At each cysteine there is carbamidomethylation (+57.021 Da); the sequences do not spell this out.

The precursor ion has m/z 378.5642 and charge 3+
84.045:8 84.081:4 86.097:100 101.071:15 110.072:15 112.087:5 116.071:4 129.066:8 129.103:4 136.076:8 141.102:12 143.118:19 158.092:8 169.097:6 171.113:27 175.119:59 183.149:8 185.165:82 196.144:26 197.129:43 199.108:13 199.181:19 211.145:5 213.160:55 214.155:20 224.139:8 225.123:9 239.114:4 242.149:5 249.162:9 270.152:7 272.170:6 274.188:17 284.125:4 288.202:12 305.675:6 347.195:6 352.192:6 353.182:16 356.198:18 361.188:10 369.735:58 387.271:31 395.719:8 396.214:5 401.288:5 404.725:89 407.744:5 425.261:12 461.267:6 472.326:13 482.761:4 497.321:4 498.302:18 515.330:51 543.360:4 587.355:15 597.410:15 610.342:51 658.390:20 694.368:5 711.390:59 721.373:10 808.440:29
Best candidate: VLIPTGQHIR - high
Mods: none
Molecular formula: C51H88N16O13
Monoisotopic mass: 1132.6717 Da
Error: -0.8 ppm
Explained intensity: 58%
Source protein: Isocitrate lyase (aceA, Q0RN85)
Organism: Frankia alni
Observed mass: 1132.671 Da
Fragment assignments: imm Q-NH3 (84.05), imm L/I (86.10), imm Q (101.07), imm H (110.07), imm R-NH3 (112.09), y1-NH3 (158.09), internal-PT-CO (171.11), y1 (175.12), internal-IP-CO (183.15), a2 (185.17), internal-PT (199.11), internal-IP (211.15), b2 (213.16), y7+++ (270.15), y2 (288.20), y5++ (305.68), y6-H2O++ (347.20), y6++ (356.20), y7-H2O++ (395.72), y7-NH3++ (396.21), y7++ (404.73), y3 (425.26), y8++ (461.27), y5 (610.34), y6-NH3 (694.37), y6 (711.39), y7 (808.44)

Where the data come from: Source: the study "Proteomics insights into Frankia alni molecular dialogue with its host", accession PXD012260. The specimen is from Frankia alni ACN14a. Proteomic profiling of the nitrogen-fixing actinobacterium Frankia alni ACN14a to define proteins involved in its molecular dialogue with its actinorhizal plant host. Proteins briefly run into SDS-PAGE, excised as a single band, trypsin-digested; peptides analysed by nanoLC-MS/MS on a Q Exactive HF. Sample conditions: strain: ACN14a. The proteins were cleaved with trypsin.